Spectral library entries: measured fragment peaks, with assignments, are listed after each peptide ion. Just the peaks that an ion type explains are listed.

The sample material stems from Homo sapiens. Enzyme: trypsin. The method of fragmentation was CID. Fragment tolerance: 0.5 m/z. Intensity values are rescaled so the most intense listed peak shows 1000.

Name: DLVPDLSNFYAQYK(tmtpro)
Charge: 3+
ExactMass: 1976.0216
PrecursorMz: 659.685
Mz: [201.12, 229.12, 307.74, 328.24, 371.77, 451.39, 452.41, 488.78, 614.44, 615.45, 618.57, 619.39, 653.42, 742.49, 743.56, 764.06, 825.72, 1164.64, 1363.71, 1364.85]
ab: [45, 66, 31, 126, 24, 345, 37, 28, 181, 45, 26, 44, 38, 30, 14, 142, 1000, 14, 24, 20]
ion: ["a2", "b2", "y2++", "b3", "y3++", "y1", "y1 iso1", "y5++", "y2", "y2 iso1", "b11++", "y7++", "b6", "y3", "y3 iso1", "b13++", "y11++", "b10", "b12", "b12 iso1"]
Certainty: 99%

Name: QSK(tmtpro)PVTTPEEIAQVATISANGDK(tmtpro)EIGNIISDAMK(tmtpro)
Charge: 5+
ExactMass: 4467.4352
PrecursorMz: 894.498
Mz: [451.38, 452.42, 582.41, 583.38, 653.41, 768.49, 769.57, 855.52, 856.56, 968.68, 969.62, 1035.63, 1073.33, 1092.33]
ab: [761, 165, 1000, 271, 188, 205, 111, 380, 226, 976, 198, 488, 713, 307]
ion: ["y1", "y1 iso1", "y2", "y2 iso1", "y3", "y4", "y4 iso1", "y5", "y5 iso1", "y6", "y6 iso1", "b24+++", "b25+++", "b26+++"]
Certainty: 99%

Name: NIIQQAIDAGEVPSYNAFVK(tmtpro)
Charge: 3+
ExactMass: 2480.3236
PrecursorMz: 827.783
Mz: [451.40, 550.50, 551.47, 597.59, 615.66, 665.23, 668.45, 697.62, 698.61, 751.57, 758.36, 764.62, 768.63, 769.78, 781.60, 782.66, 793.74, 851.43, 882.66, 893.35, 896.63, 966.89, 1016.47, 1024.79, 1153.82, 1154.86, 1229.94, 1230.91, 1252.92, 1253.94]
ab: [403, 357, 62, 32, 1000, 307, 32, 211, 47, 27, 207, 34, 47, 28, 141, 73, 74, 188, 68, 260, 34, 167, 220, 33, 165, 110, 86, 39, 414, 321]
ion: ["y1", "y2", "y2 iso1", "b5", "y8++", "y9++", "b6", "y3", "y3 iso1", "y4-NH3", "y11++", "b7-NH3", "y4", "y4 iso1", "b7", "b7 iso1", "y12++", "y13++", "y5", "b17++", "b8", "b18++", "b19++", "b10", "b11", "b11 iso1", "y8", "y8 iso1", "b12", "b12 iso1"]
Certainty: 99%